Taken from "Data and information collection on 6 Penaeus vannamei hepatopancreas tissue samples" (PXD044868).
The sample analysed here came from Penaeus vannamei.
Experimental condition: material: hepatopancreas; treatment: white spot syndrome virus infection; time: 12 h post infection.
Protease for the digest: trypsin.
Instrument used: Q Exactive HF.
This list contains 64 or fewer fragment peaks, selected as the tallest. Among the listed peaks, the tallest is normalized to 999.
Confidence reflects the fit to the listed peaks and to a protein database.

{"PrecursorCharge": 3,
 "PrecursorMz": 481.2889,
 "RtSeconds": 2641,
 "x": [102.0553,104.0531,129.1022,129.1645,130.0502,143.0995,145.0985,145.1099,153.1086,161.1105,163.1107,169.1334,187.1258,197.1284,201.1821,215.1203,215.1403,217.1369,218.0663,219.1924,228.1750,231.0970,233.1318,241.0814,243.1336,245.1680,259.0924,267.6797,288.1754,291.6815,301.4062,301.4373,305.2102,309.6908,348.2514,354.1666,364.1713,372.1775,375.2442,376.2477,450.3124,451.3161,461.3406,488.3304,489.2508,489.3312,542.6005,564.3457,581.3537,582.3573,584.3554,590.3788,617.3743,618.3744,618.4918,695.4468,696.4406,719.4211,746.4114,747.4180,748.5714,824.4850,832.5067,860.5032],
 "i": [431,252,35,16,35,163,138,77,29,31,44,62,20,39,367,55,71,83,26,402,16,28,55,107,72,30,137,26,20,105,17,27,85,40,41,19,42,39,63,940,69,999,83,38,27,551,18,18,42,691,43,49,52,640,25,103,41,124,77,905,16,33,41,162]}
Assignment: (+304.21)-AIEELMK(+304.21), 65% / (+304.21)-ALEELMK(+304.21), 35%
Observed mass: 1440.845 Da
Fragment matches (best match): {"102.0553": "imm(E)", "104.0531": "imm(M)", "215.1403": "internal IE-CO", "231.0970": "internal EE-CO", "241.0814": "internal EE-H2O", "243.1336": "internal IE", "259.0924": "internal EE", "291.6815": "y2++", "305.2102": "cleaved tag", "348.2514": "a1+", "354.1666": "internal IEE-H2O", "372.1775": "internal IEE", "376.2477": "b1+", "451.3161": "y1+", "461.3406": "a2+", "489.3312": "b2+", "564.3457": "y2-H2O+", "582.3573": "y2+", "590.3788": "a3+", "618.3744": "b3+", "695.4468": "y3+", "719.4211": "a4+", "747.4180": "b4+", "824.4850": "y4+", "832.5067": "a5+", "860.5032": "b5+"}